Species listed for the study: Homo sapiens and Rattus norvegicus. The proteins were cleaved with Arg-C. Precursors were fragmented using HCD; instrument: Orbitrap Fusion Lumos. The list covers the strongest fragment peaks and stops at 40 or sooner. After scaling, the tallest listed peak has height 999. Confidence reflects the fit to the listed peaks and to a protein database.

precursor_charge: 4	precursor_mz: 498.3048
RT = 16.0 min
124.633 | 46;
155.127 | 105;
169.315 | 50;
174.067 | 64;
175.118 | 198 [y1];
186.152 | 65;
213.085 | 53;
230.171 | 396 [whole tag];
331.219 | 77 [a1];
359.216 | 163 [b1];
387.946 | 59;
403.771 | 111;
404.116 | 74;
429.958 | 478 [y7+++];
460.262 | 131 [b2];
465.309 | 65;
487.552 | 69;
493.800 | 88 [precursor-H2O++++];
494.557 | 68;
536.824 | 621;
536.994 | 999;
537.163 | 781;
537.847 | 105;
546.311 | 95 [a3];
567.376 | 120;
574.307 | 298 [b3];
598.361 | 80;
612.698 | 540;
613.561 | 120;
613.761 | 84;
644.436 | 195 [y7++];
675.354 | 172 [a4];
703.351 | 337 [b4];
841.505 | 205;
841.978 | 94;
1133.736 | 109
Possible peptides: {"[TMT6plex]-ETNEPVK[TMT6plex]TK[TMT6plex]TR": "98%"}
Precursor mass error: +3.7 ppm; Observed mass: 1989.190 Da; Residues whose order the peaks leave open: P5-T10